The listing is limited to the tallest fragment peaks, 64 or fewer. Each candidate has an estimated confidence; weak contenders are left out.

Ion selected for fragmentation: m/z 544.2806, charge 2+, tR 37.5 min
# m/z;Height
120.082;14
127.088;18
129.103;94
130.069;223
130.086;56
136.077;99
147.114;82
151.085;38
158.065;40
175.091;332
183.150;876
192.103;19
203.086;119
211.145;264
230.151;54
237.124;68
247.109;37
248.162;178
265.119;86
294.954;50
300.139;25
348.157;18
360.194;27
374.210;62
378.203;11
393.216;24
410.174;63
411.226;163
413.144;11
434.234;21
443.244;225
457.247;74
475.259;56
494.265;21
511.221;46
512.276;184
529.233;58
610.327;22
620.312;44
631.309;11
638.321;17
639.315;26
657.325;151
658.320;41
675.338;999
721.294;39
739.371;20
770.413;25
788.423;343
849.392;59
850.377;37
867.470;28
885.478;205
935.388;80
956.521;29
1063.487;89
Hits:
* MAPIYTYTK - confident, 99%
Elemental formula: C51H78N10O14S; Theoretical neutral mass: 1086.5420 Da; Precursor error: +4.3 ppm; Explained intensity: 83%; Neutral mass: 1086.547 Da; Residues the ladder does not order: none
Annotation:
mz,ion
147.114,y1
248.162,y2
411.226,y3
512.276,y4
675.338,y5
788.423,y6
885.478,y7
443.244,y7^2
956.521,y8
203.086,b2
300.139,b3
129.103,y1-18
130.086,y1-17
230.151,y2-18
393.216,y3-18
494.265,y4-18
657.325,y5-18
770.413,y6-18
867.470,y7-18
434.234,y7-18^2
175.091,a2
183.150,internal PI-28
211.145,internal PI
237.124,internal YT-28
247.109,internal YT-18
265.119,internal YT
360.194,internal IYT-18
374.210,internal PIY
378.203,internal IYT
475.259,internal PIYT
529.233,internal YTYT
638.321,internal PIYTY
739.371,internal PIYTYT
136.077,immonium Y

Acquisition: Organism(s): Homo sapiens. Ion dissociation was performed by HCD.